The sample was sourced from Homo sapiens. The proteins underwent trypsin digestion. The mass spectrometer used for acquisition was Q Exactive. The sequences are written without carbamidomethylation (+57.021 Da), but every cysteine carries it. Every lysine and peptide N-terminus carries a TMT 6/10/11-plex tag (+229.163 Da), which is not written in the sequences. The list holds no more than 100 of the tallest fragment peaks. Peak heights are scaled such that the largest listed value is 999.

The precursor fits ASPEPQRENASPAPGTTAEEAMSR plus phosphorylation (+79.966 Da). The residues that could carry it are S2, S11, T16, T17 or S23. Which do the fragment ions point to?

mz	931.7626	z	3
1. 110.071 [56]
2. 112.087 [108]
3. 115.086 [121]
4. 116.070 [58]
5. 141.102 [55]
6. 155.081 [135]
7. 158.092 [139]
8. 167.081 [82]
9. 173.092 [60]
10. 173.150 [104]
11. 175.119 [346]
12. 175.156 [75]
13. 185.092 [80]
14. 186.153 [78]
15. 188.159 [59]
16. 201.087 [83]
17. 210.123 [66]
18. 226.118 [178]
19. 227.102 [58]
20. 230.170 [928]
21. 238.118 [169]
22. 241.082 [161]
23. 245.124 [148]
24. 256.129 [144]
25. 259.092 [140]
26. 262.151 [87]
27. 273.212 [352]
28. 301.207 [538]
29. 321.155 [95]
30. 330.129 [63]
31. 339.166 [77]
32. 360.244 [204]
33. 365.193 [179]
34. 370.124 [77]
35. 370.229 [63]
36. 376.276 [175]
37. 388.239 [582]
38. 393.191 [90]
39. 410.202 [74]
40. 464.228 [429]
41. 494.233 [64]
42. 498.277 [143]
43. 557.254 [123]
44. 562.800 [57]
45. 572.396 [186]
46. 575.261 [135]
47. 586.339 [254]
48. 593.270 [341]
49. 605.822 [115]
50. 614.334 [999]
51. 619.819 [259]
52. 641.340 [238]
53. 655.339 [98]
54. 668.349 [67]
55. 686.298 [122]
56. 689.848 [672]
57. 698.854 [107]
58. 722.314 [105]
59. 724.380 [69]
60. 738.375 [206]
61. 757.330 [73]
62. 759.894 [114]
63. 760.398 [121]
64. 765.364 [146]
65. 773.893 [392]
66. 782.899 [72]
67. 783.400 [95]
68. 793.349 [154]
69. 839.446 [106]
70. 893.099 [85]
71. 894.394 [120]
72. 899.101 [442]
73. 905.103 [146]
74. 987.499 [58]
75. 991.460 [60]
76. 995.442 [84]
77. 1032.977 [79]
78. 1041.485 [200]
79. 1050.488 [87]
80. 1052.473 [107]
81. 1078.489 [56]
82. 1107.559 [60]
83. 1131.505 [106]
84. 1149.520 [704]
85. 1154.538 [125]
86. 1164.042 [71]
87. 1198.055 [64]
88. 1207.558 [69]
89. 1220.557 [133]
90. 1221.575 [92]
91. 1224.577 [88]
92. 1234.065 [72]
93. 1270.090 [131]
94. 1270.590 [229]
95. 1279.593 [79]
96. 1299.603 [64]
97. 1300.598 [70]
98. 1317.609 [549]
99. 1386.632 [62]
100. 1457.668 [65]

S11 is the modified position, so the peptide reads ASPEPQRENAS[+79.9663]PAPGTTAEEAMSR. The ions y11 at 1149.520, y12 at 1220.557 and y13 at 1317.609 fit S11 and not T16. On the basis of y11 at 1149.520, y12 at 1220.557 and y13 at 1317.609, the site that fits is S11, not T17. On the basis of b2 at 388.239, b4 at 614.334 and b9++ at 619.819, the site that fits is S11, not S2.

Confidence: secure
Fragment matches: y1 at 175.119 | y2 at 262.151 | y3 at 393.191 | y4 at 464.228 | y5 at 593.270 | y6 at 722.314 | y7 at 793.349 | y8 at 894.394 | y9 at 995.442 | y10 at 1052.473 | y11 at 1149.520 | y11++ at 575.261 | y12 at 1220.557 | y13 at 1317.609 | b1 at 301.207 | b2 at 388.239 | b4 at 614.334 | b6 at 839.446 | b7++ at 498.277 | b8++ at 562.800 | b9++ at 619.819 | b10++ at 655.339 | y1-NH3 at 158.092 | y2-NH3 at 245.124 | y11-H2O at 1131.505 | y13-H2O at 1299.603 | y14-H3PO4 at 1386.632 | y15-H3PO4 at 1457.668 | y20-H3PO4++ at 1041.485 | y22-H3PO4++ at 1154.538 | y23-H3PO4++ at 1198.055 | b2-H2O at 370.229 | b8-NH3 at 1107.559 | b11-H3PO4++ at 689.848 | b12-H3PO4++ at 738.375 | b13-H3PO4++ at 773.893 | b18-H3PO4++ at 987.499 | a1 at 273.212 | a2 at 360.244 | a4 at 586.339 | prec-H3PO4+++ at 899.101 | int PG at 155.081 | int SP-H2O at 167.081 | int TA at 173.092 | int SP at 185.092 | int AE at 201.087 | int PQ at 226.118 | int PE at 227.102 | int PGT-H2O at 238.118 | int EE-H2O at 241.082 | int PGT at 256.129 | int EE at 259.092 | int AEE at 330.129 | int PGTTAE at 557.254 | imm R-NH3 at 112.087 | intact tag at 230.170 | y13-H2O 13C at 1300.598